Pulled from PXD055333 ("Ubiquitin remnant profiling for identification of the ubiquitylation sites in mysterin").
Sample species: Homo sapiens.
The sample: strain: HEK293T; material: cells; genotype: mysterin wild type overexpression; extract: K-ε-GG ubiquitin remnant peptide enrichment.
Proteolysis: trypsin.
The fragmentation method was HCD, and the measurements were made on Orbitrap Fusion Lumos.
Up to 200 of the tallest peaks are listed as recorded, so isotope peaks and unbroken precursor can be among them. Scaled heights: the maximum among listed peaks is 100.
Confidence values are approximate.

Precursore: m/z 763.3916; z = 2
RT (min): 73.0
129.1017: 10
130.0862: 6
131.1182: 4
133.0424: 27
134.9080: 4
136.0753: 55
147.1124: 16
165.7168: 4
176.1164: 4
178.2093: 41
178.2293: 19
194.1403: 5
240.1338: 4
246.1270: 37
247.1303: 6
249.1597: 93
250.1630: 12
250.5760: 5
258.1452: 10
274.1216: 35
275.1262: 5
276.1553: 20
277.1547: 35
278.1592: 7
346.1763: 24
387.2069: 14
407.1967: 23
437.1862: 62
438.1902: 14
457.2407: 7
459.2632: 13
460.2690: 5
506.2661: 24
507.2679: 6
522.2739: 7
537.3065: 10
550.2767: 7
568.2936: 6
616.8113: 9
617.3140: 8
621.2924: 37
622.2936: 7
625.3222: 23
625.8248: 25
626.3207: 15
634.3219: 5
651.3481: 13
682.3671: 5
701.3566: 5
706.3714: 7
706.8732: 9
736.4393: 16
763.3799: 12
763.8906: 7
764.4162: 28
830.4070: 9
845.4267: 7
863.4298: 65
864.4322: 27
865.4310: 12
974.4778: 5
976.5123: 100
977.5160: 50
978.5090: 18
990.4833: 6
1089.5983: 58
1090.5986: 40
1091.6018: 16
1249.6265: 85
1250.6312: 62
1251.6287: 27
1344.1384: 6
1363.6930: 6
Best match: YLC(cam)ILK(gg)DVMEK (very high)
Calculated mass: 1524.7680 Da; Precursor mass error: +0.4 ppm; Explained intensity: 80%; Cleavages seen: 9 of 10; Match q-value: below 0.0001; Protein match: Quinone oxidoreductase-like protein 1 (CRYZL1, O95825); Taxon: Homo sapiens; Order not fixed by the main ion series: Y1-L2
Ion assignments:
y1-H2O+ 129.1017
y1-NH3+ 130.0862
imm. C(cam) 133.0424
imm. Y 136.0753
y1+ 147.1124
internal-LC(cam)-CO 246.1270
internal-LC(cam)-CO isotope 247.1303
a2+ 249.1597
a2+ isotope 250.1630
y2-H2O+ 258.1452
internal-LC(cam) 274.1216
internal-LC(cam) isotope 275.1262
y2+ 276.1553
b2+ 277.1547
b2+ isotope 278.1592
internal-LC(cam)I 387.2069
y3+ 407.1967
b3+ 437.1862
b3+ isotope 438.1902
internal-K(gg)DV 457.2407
y4+ 506.2661
y4+ isotope 507.2679
a4+ 522.2739
b4+ 550.2767
b9-H2O++ 616.8113
b9-H2O++ isotope 617.3140
y5+ 621.2924
y5+ isotope 622.2936
y9++ 625.3222
b9++ 625.8248
b9++ isotope 626.3207
y6-H2O+ 845.4267
y6+ 863.4298
y6+ isotope 864.4322
y6+ 2nd isotope 865.4310
y7+ 976.5123
y7+ isotope 977.5160
y8+ 1089.5983
y8+ isotope 1090.5986
y8+ 2nd isotope 1091.6018
y9+ 1249.6265
y9+ isotope 1250.6312
y9+ 2nd isotope 1251.6287